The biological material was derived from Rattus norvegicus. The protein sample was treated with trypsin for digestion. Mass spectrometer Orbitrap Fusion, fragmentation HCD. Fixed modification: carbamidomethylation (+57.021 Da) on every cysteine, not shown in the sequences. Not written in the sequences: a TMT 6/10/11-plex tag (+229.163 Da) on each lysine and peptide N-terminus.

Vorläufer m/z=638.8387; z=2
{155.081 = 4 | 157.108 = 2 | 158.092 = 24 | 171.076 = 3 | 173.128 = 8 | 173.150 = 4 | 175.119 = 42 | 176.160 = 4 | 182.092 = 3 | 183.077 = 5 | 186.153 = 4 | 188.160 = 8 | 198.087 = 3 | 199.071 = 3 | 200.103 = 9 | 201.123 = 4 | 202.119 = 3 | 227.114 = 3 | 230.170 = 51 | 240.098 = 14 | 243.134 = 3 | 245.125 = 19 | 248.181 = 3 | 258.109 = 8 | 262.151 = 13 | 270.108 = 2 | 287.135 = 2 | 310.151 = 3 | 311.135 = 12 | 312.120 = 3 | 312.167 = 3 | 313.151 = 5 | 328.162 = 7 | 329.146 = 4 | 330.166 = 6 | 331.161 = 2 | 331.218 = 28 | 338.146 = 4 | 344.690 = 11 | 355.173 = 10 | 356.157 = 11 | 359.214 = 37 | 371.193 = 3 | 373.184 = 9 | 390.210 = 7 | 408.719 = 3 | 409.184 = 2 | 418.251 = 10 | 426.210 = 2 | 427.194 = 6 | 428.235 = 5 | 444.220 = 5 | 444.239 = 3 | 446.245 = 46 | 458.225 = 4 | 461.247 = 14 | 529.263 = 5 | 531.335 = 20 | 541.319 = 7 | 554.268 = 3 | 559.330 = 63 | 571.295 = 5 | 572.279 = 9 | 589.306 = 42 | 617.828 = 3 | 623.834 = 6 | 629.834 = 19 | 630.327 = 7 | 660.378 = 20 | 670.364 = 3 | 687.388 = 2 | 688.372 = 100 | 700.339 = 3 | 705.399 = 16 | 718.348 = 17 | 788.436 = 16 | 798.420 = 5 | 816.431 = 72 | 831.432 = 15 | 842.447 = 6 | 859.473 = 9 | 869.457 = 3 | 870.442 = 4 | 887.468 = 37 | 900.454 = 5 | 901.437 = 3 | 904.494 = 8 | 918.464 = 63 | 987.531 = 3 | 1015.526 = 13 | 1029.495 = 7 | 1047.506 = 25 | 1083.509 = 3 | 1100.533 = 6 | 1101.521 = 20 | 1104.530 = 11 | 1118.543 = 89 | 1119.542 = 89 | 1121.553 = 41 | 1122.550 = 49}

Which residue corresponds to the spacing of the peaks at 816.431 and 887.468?
A difference of 71.037 is observed; it matches alanine (A), residue mass 71.037.

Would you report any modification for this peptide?
No modification to report.

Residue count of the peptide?
9 residues in total.

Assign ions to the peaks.
175.12 -> y1 +R | 262.15 -> y2 +S | 390.21 -> y3 +Q | 461.25 -> y4 +A | 589.31 -> y5 +Q | 718.35 -> y6 +E | 831.43 -> y7 +L | 918.46 -> y8 +S | 359.21 -> b1 +E | 446.25 -> b2 +S | 559.33 -> b3 +L | 688.37 -> b4 +E | 816.43 -> b5 +Q | 887.47 -> b6 +A | 1015.53 -> b7 +Q | 157.11 -> y1-H2O | 158.09 -> y1-NH3 | 245.13 -> y2-NH3 | 373.18 -> y3-NH3 | 444.22 -> y4-NH3 | 571.30 -> y5-H2O | 572.28 -> y5-NH3 | 700.34 -> y6-H2O | 900.45 -> y8-H2O | 901.44 -> y8-NH3 | 428.24 -> b2-H2O | 541.32 -> b3-H2O | 670.36 -> b4-H2O | 798.42 -> b5-H2O | 869.46 -> b6-H2O | 870.44 -> b6-NH3 | 331.22 -> a1 | 418.25 -> a2 | 531.34 -> a3 | 660.38 -> a4 | 788.44 -> a5 | 859.47 -> a6 | 987.53 -> a7 | 629.83 -> precursor-H2O^2 | 630.33 -> precursor-NH3^2 | 173.13 -> internal-SL-CO | 200.10 -> internal-QA | 201.12 -> internal-SL | 240.10 -> internal-EQ-H2O | 243.13 -> internal-LE | 258.11 -> internal-EQ | 287.14 -> internal-AQS | 311.14 -> internal-EQA-H2O | 328.16 -> internal-QAQ | 329.15 -> internal-EQA | 330.17 -> internal-SLE | 371.19 -> internal-LEQ | 458.23 -> internal-SLEQ | 230.17 -> intact tag

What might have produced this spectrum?
ESLEQAQSR
Certainty: 99%

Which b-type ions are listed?
b1, b2, b3, b4, b5, b6 and b7.